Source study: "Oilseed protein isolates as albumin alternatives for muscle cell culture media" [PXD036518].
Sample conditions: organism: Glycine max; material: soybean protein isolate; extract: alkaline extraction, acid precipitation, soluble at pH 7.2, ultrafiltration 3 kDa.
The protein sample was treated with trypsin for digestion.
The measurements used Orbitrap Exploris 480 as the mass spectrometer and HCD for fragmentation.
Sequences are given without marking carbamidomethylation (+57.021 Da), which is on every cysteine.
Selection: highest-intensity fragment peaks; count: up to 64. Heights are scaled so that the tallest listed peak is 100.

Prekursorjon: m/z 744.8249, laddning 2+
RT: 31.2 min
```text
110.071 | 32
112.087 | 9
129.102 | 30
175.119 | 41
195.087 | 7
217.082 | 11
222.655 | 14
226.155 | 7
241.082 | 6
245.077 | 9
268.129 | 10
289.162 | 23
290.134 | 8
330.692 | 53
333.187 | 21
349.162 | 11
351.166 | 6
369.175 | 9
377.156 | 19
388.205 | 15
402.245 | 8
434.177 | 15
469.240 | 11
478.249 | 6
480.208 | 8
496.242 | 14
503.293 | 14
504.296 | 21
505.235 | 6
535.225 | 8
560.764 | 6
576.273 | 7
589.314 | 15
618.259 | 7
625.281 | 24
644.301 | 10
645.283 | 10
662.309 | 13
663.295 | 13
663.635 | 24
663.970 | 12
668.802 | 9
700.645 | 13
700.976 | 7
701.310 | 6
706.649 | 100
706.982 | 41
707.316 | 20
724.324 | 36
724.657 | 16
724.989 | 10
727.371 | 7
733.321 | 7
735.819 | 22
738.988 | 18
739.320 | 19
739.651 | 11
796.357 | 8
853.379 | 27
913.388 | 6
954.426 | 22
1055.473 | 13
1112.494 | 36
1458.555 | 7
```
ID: [-17.0265]-QQHGTTGGYAGDTGR
Confidence: very high
Modifications: cyclisation to pyroglutamate on the N-terminus; Calculated monoisotopic mass: 1487.6389 Da; Error: -2.5 ppm; Cleavages seen: 10 of 14; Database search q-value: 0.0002; Precursor neutral mass: 1487.635 Da
What each peak is:
H immonium	110.071
R-NH3 immonium	112.087
y1	175.119
y3	333.187
a3	349.162
b3	377.156
b4	434.177
y5	505.235
b5	535.225
y6	576.273
b6-H2O	618.259
y13 2+	625.281
precursor-H2O 2+	735.819
y8	796.357
y9	853.379
y10	954.426
y11	1055.473
y12	1112.494